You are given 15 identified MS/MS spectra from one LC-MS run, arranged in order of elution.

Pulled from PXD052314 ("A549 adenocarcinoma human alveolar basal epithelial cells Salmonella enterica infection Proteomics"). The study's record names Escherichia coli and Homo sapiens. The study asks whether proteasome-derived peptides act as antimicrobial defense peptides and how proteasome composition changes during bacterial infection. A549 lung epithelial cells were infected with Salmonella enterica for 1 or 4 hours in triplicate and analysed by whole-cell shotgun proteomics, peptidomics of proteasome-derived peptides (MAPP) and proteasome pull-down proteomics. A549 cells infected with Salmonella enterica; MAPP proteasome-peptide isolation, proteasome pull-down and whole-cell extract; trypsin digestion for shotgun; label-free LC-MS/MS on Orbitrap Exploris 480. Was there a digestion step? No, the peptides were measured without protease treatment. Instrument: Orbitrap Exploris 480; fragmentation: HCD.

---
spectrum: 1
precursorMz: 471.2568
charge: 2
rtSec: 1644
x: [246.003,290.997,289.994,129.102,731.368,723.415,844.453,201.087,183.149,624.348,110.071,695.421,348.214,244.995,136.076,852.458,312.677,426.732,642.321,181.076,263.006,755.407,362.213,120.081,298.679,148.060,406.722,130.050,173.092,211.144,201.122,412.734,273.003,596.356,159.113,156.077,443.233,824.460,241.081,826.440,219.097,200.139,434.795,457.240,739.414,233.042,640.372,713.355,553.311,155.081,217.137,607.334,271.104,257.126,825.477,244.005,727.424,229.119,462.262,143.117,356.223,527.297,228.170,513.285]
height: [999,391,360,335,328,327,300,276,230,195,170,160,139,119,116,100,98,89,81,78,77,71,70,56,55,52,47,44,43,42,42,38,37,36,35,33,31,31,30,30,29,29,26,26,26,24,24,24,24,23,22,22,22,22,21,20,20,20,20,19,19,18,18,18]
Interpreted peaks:
y2	219.097
y7	731.368
y8	844.453
b2	211.144
b5	553.311
b6	624.348
b6²⁺	312.677
b7	723.415
b7²⁺	362.213
b8	852.458
b8²⁺	426.732
y2-H2O	201.087
y7-H2O	713.355
y8-H2O	826.440
a2	183.149
a6	596.356
a7	695.421
a8	824.460
Ranking:
1. PLGREAVEA (99%)
Modifications: none
Precursor error: +1.3 ppm
Protein's organism: Homo sapiens
Observed mass: 940.499 Da

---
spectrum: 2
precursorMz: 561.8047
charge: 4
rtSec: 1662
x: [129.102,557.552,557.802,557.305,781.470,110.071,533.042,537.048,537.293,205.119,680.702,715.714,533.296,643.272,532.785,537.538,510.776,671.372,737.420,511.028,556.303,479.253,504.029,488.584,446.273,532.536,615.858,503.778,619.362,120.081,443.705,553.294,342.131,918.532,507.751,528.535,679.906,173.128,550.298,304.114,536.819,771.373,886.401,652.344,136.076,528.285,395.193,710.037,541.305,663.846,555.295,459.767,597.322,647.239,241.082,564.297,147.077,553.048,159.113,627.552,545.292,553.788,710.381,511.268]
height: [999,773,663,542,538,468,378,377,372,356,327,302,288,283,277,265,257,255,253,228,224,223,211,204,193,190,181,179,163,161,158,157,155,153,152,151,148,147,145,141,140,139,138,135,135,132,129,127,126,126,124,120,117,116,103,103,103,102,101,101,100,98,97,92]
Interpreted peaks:
y2	205.119
y7	781.470
y8	918.532
y8²⁺	459.767
y11²⁺	615.858
y12²⁺	679.906
y13²⁺	737.420
b6	643.272
b7	771.373
b8	886.401
b8²⁺	443.705
b9²⁺	507.751
b10²⁺	564.297
b12²⁺	663.846
b13³⁺	488.584
b15³⁺	545.292
b16³⁺	597.322
b18³⁺	680.702
b10-H2O²⁺	555.295
precursor-H2O⁴⁺	557.305
precursor-NH3⁴⁺	557.552
H immonium	110.071
precursor-NH3⁴⁺ 13C	557.802
Ranking:
1. DREQGGKDKLQAHGIRLHSV (99%)
Modifications: none
Precursor error: +0.6 ppm
Protein's organism: Homo sapiens
Observed mass: 2243.190 Da

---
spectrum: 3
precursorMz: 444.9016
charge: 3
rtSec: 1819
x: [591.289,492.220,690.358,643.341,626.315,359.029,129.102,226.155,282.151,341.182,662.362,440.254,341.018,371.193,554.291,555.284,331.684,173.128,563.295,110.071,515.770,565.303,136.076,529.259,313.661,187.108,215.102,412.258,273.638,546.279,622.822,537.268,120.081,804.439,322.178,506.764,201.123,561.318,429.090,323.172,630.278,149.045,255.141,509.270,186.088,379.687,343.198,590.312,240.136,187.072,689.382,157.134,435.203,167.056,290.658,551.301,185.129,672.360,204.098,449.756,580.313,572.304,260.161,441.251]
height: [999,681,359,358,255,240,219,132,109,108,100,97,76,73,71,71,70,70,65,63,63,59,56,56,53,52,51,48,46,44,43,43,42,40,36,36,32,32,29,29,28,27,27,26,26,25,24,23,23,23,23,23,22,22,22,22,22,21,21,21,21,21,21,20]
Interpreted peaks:
y2	204.098
y6	643.341
y6²⁺	322.178
b4	492.220
b5	591.289
b6	690.358
b9²⁺	515.770
b10²⁺	565.303
y2-H2O	186.088
y2-NH3	187.072
y5-NH3	529.259
y6-NH3	626.315
y6-NH3²⁺	313.661
b9-H2O²⁺	506.764
a5	563.295
a6	662.362
internal DV-CO	187.108
internal DV	215.102
internal PK	226.155
internal PKD	341.182
internal KDV	343.198
internal GDVV	371.193
internal VPKD	440.254
internal PKDVN	554.291
Y immonium	136.076
Ranking:
1. YRGDVVPKDVNA (99%)
Modifications: none
Precursor error: -0.3 ppm
Observed mass: 1331.683 Da

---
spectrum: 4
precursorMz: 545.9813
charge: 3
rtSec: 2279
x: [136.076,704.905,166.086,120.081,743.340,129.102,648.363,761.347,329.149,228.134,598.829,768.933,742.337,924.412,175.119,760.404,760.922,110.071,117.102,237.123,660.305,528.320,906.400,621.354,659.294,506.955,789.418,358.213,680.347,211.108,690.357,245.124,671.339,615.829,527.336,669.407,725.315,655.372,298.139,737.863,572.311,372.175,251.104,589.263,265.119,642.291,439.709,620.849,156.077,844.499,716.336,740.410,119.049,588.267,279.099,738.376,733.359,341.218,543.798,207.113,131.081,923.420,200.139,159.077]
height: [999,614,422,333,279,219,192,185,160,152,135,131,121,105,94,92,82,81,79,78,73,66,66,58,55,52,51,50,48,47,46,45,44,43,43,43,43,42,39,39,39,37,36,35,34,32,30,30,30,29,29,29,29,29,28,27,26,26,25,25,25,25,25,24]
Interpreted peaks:
y6	669.407
y10²⁺	598.829
y11²⁺	648.363
y12²⁺	704.905
y13²⁺	768.933
b2	228.134
b3	341.218
b2-NH3	211.108
a2	200.139
Ranking:
1. VQLVNERQPQARVV (90%)
Modifications: none
Precursor error: +0.3 ppm
Protein's organism: Homo sapiens
Observed mass: 1634.922 Da

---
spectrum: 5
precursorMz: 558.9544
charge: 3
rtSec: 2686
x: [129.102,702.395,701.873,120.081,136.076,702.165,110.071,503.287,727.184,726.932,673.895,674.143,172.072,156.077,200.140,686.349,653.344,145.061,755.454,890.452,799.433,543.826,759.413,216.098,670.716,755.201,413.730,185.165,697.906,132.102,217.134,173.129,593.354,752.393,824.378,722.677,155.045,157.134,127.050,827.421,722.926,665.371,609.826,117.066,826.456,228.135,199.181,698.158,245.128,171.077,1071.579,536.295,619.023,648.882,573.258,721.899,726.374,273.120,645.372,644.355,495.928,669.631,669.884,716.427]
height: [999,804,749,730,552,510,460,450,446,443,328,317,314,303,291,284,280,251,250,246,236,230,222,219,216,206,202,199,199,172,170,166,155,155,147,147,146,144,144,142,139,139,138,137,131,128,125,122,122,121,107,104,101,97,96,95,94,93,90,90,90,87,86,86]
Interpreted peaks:
y5	573.258
y6	686.349
y7	799.433
y10	1071.579
y10²⁺	536.295
y11²⁺	609.826
y12²⁺	653.344
y13²⁺	701.873
y14²⁺	752.393
b2	172.072
b3	273.120
b2-NH3	155.045
a3	245.128
F immonium	120.081
Ranking:
1. GNTPSFGSKIIRGPED (99%)
Modifications: none
Precursor error: +2.4 ppm
Protein's organism: Homo sapiens
Observed mass: 1673.841 Da

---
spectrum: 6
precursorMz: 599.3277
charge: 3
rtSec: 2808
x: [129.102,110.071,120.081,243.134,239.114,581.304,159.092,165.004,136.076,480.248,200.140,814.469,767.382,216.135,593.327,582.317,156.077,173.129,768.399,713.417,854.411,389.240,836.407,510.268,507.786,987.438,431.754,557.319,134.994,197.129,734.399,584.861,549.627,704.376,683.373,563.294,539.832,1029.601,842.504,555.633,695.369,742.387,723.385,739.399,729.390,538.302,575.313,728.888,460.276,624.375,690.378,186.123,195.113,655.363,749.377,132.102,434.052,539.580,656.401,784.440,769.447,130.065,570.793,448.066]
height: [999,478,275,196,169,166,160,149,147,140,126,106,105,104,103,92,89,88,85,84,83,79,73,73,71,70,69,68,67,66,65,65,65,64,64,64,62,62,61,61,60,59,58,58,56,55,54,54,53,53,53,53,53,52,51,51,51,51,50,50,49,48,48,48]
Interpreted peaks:
y1	132.102
y3	389.240
y4	460.276
y6	656.401
y7	713.417
y8	814.469
y10	1029.601
b2	239.114
b5	510.268
b6	581.304
b7	767.382
b8	854.411
b11²⁺	570.793
b14²⁺	704.376
y2-H2O	243.134
b6-H2O	563.294
b7-H2O	749.377
b8-H2O	836.407
b14-H2O²⁺	695.369
precursor-H2O³⁺	593.327
H immonium	110.071
W immonium	159.092
Ranking:
1. HTTGLAWSKTGPVAKEL (99%)
Modifications: none
Precursor error: -0.9 ppm
Protein's organism: Homo sapiens
Observed mass: 1794.961 Da

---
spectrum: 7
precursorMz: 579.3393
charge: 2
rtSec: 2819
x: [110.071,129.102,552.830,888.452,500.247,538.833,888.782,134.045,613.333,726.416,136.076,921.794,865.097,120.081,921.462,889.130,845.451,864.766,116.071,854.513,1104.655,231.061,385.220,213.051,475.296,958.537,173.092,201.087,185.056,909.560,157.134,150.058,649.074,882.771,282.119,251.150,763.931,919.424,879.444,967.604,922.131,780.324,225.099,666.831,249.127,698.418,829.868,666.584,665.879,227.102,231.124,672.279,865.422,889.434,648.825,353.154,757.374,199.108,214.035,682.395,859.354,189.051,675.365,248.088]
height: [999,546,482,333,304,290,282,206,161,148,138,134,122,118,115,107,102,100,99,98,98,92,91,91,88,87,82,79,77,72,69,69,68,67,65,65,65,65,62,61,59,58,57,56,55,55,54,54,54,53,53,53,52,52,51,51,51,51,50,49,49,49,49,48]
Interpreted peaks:
y1	150.058
y2	249.127
b6	682.395
b8	909.560
a2	157.134
Ranking:
1. LAQQIQKVVM (90%)
Modifications: none
Precursor error: +0.2 ppm
Protein's organism: Homo sapiens
Observed mass: 1156.664 Da

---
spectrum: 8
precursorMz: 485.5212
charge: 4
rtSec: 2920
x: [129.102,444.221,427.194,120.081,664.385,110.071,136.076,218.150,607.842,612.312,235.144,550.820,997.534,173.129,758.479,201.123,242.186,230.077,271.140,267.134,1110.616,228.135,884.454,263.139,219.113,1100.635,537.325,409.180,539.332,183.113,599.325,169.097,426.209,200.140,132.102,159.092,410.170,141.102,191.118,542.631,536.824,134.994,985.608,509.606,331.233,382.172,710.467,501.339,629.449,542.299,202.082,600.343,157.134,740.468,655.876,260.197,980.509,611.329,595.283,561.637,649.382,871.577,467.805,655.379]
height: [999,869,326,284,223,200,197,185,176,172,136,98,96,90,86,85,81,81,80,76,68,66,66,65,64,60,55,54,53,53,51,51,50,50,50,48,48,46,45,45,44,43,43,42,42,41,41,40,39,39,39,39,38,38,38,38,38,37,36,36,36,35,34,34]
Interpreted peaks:
y2	218.150
y3	331.233
y5	501.339
y7	758.479
y9	985.608
y10	1100.635
y10²⁺	550.820
y11²⁺	607.842
y12²⁺	664.385
b4	444.221
b5²⁺	271.140
b6	612.312
y2-H2O	200.140
y2-NH3	201.123
y7-H2O	740.468
y11-NH3²⁺	599.325
y12-H2O²⁺	655.379
y12-NH3²⁺	655.876
b4-H2O	426.209
b4-NH3	427.194
b6-NH3	595.283
internal PA-CO	141.102
internal PA	169.097
internal NS	202.082
internal LN	228.135
internal ND	230.077
internal LK	242.186
Ranking:
1. KNSNPALNDNLEKGLLKA (99%)
Modifications: none
Precursor error: +1.2 ppm
Protein's organism: Homo sapiens
Observed mass: 1938.056 Da

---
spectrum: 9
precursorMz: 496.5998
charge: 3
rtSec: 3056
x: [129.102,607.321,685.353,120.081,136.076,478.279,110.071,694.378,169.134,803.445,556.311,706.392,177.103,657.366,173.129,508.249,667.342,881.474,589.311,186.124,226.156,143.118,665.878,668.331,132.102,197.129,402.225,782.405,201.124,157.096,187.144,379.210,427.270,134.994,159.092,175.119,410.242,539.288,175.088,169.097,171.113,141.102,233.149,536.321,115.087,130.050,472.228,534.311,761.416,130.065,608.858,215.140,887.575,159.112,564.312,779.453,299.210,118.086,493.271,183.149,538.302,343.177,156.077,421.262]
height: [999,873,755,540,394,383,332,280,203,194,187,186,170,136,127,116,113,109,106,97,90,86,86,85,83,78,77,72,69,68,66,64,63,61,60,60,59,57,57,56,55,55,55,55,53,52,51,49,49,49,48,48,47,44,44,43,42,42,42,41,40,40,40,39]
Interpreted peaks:
y1	118.086
y3	421.262
y4	478.279
y5	607.321
y6	706.392
y7	803.445
y7²⁺	402.225
b2	186.124
b3	299.210
b4	427.270
b5	556.311
b6	685.353
b6²⁺	343.177
b7	782.405
b8	881.474
y5-H2O	589.311
b2-NH3	169.097
b3-H2O²⁺	141.102
b4-NH3	410.242
b5-H2O	538.302
b5-NH3	539.288
b6-H2O	667.342
b6-NH3	668.331
internal GL-CO	143.118
internal PV-CO	169.134
internal GL	171.113
internal PV	197.129
F immonium	120.081
Ranking:
1. KGLQEEPVEGFRV (99%)
Modifications: none
Precursor error: -0.3 ppm
Protein's organism: Homo sapiens
Observed mass: 1486.778 Da

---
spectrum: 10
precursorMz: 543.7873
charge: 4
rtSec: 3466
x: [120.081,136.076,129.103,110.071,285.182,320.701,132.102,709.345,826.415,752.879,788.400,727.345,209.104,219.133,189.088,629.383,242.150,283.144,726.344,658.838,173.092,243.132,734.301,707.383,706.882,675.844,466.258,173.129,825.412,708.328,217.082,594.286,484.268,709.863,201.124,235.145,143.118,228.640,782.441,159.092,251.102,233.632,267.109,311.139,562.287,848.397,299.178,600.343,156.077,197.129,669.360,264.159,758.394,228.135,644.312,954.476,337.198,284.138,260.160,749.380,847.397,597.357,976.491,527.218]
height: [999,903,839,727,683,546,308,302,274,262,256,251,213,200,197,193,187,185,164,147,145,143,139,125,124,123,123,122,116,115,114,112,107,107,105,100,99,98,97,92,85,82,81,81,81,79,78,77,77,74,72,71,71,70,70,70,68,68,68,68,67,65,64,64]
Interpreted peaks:
y1	132.102
y2	219.133
y11²⁺	658.838
y13²⁺	752.879
y14²⁺	788.400
b2	209.104
b3	337.198
b4	484.268
b5	597.357
b5²⁺	299.178
b14²⁺	758.394
y2-H2O	201.124
b4-H2O	466.258
b4-H2O²⁺	233.632
b14-H2O²⁺	749.380
internal ST	189.088
internal YS	251.102
internal FY-CO	283.144
internal FY	311.139
H immonium	110.071
F immonium	120.081
Y immonium	136.076
Ranking:
1. HAKFIASTGMDRSLKFYSL (99%)
Modifications: none
Precursor error: +0.2 ppm
Protein's organism: Homo sapiens
Observed mass: 2171.120 Da

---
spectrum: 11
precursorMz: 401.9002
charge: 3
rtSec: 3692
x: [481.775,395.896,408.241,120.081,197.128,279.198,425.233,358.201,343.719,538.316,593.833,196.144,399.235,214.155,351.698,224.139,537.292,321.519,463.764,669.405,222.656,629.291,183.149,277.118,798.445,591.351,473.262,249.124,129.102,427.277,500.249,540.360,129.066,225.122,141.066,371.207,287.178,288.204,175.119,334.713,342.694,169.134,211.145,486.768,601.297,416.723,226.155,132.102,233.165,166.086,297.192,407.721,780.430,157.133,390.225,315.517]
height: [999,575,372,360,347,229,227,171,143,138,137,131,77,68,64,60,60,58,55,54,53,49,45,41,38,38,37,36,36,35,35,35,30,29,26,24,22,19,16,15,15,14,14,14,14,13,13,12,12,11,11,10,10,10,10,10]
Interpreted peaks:
y1	132.102
y2	288.204
y3²⁺	222.656
y4²⁺	279.198
y5²⁺	343.719
y6²⁺	408.241
y7²⁺	481.775
y7³⁺	321.519
y8²⁺	538.316
y3-NH3	427.277
y4-NH3	540.360
y5-NH3	669.405
y5-H2O²⁺	334.713
y6-NH3	798.445
y6-H2O²⁺	399.235
y7-NH3²⁺	473.262
b2-H2O	224.139
b2-NH3	225.122
b3-H2O	371.207
b4-H2O	500.249
b5-H2O	629.291
a2	214.155
precursor-H2O³⁺	395.896
internal FE-CO	249.124
internal FE	277.118
F immonium	120.081
Ranking:
1. QLFEELRRL (99%)
Modifications: none
Precursor error: +1.3 ppm
Protein's organism: Homo sapiens
Observed mass: 1202.679 Da

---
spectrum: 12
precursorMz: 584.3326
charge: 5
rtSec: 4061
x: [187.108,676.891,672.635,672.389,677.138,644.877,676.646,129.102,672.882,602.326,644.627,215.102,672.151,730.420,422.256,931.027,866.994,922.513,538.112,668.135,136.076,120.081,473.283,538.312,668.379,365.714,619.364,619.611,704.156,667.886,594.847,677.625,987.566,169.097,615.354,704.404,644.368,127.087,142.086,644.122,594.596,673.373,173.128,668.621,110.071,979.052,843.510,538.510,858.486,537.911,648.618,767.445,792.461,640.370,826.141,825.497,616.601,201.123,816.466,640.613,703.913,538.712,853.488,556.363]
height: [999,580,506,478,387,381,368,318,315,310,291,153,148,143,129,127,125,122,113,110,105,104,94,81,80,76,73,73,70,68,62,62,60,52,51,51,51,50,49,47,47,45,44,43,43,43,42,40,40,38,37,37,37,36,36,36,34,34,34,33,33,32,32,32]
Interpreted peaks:
y4	473.283
y5	602.326
y6	730.420
y6²⁺	365.714
y7	843.510
y7²⁺	422.256
y13²⁺	816.466
y19³⁺	792.461
b2	215.102
a2	187.108
F immonium	120.081
Y immonium	136.076
Ranking:
1. DVQTVAQRLKFRLNLYELKEGRQI (90%)
Modifications: none
Precursor error: -1.1 ppm
Protein's organism: Homo sapiens
Observed mass: 2916.627 Da

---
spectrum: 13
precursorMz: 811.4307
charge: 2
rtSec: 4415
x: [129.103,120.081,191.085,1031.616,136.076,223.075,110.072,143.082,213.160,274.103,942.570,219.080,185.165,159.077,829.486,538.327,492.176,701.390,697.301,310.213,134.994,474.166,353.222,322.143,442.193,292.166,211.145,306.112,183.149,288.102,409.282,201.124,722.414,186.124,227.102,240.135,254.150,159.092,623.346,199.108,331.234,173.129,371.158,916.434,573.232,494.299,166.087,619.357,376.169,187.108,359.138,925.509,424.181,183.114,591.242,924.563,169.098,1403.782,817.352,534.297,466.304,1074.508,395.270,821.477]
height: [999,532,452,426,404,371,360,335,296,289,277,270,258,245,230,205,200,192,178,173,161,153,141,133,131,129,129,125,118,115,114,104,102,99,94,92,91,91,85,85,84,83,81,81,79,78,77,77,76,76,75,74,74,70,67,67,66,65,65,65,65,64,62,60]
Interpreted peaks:
y3	331.234
y4	494.299
y5	623.346
y6	722.414
y7	821.477
y9	1031.616
y13	1403.782
b2	219.080
b3	306.112
b5	492.176
b6	591.242
b3-H2O	288.102
b4-H2O	359.138
b5-H2O	474.166
b6-H2O	573.232
a2	191.085
internal SAD	274.103
internal VPL	310.213
internal VPLV	409.282
internal EYKI	534.297
internal PLVVE	538.327
internal PLVVEY	701.390
Y immonium	136.076
Ranking:
1. SMSADVPLVVEYKIA (99%)
Modifications: none
Precursor error: +2.2 ppm
Protein's organism: Homo sapiens
Observed mass: 1620.847 Da

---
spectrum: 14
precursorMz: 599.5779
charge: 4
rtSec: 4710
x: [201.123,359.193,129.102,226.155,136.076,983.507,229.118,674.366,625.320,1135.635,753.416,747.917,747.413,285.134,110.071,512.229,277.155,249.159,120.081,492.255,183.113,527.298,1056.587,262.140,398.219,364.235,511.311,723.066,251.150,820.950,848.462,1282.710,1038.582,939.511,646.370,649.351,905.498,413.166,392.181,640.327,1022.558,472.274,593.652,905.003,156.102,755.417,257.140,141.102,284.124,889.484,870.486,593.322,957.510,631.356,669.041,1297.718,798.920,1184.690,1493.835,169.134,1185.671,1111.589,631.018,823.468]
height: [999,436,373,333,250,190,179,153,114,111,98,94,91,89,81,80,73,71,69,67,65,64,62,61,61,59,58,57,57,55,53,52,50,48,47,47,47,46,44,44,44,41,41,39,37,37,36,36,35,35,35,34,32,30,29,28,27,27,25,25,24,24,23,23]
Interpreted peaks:
y2	262.140
y3	359.193
y4	472.274
y9	983.507
y9²⁺	492.255
y10	1111.589
y12	1297.718
y12²⁺	649.351
y14	1493.835
y14²⁺	747.413
y15²⁺	820.950
y16²⁺	889.484
y17³⁺	631.018
y19³⁺	723.066
b2	229.118
b3	392.181
b6	755.417
b10²⁺	593.322
b15²⁺	848.462
a2	201.123
internal KP	226.155
internal LY-CO	249.159
internal IH	251.150
internal HF-CO	257.140
internal LY	277.155
internal PGE	284.124
internal HF	285.134
internal LIH	364.235
internal IHF	398.219
internal PGEE	413.166
internal YLIH	527.298
internal PGEEVI	625.320
H immonium	110.071
F immonium	120.081
Y immonium	136.076
y17³⁺ 13C	631.356
y14²⁺ 13C	747.917
Ranking:
1. DLYLIHFPVSVKPGEEVIPKD (99%)
Modifications: none
Precursor error: -0.4 ppm
Observed mass: 2394.282 Da

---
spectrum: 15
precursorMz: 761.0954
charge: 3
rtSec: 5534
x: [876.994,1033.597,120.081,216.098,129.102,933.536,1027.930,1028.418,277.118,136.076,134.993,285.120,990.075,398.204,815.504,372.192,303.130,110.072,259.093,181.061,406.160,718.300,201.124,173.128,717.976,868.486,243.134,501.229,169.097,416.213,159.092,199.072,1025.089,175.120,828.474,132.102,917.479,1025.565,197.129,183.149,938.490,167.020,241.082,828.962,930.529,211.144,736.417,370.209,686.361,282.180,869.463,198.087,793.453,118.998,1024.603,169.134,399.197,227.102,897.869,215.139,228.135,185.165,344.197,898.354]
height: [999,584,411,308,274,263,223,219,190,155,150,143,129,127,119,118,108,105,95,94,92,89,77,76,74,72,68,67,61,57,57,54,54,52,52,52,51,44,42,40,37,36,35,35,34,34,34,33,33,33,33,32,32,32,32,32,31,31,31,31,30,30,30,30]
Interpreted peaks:
y1	175.120
y6	815.504
y7	930.529
y12²⁺	736.417
y14²⁺	828.474
y15²⁺	876.994
y16²⁺	933.536
y17²⁺	990.075
y18²⁺	1033.597
b2	216.098
b3	303.130
b4	416.213
y15-NH3²⁺	868.486
y18-H2O²⁺	1024.603
y18-NH3²⁺	1025.089
b2-H2O	198.087
b2-NH3	199.072
b3-H2O	285.120
b4-H2O	398.204
b8-NH3	793.453
internal PA	169.097
internal SL-CO	173.128
internal LP-CO	183.149
internal SL	201.124
internal LP	211.144
internal EL-CO	215.139
internal EL	243.134
internal LPA	282.180
W immonium	159.092
Ranking:
1. SQSLLPAIVELAEDAKWRVR (90%)
Modifications: none
Precursor error: +2.3 ppm
Observed mass: 2280.264 Da